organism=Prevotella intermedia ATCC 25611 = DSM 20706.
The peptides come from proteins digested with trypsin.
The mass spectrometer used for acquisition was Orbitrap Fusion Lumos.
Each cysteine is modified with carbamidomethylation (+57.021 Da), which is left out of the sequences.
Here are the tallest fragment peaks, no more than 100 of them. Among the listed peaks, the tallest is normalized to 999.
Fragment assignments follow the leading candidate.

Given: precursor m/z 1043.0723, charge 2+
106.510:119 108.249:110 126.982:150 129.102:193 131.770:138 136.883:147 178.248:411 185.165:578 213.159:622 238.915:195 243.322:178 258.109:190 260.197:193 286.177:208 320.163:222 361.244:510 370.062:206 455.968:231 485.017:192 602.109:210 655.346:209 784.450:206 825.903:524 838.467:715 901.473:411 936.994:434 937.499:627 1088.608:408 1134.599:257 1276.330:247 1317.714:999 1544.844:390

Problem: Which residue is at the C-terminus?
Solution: Lysine, written K.

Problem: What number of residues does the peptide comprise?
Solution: Residues: 21.

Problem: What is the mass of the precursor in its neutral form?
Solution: The neutral mass is 2084.130 Da, from (m/z − 1.00728) × 2.

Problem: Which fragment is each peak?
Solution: 260.197 = y2, 361.244 = y3, 838.467 = y8, 1088.608 = y10, 1317.714 = y12, 1544.844 = y15, 901.473 = y18++, 936.994 = y19++, 213.159 = b2, 655.346 = b8, 1134.599 = b12, 129.102 = y1-H2O, 185.165 = a2, 258.109 = int(AGE), 937.499 = y19++ 13C

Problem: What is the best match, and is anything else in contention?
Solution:
1) VIAGEAGGITQHIGAYSVTLK: almost certain

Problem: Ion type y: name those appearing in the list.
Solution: y2, y3, y8, y10, y12, y15, y18 and y19.

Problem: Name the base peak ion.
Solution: m/z 1317.714 is labelled y12, which refers to the last 12 residues (TQHIGAYSVTLK), charge 1+.

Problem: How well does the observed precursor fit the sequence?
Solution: Error +1.7 ppm vs. calculated m/z 1043.0706.

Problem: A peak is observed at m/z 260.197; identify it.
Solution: m/z 260.197 = y2; the last 2 residues (LK), charge 1+.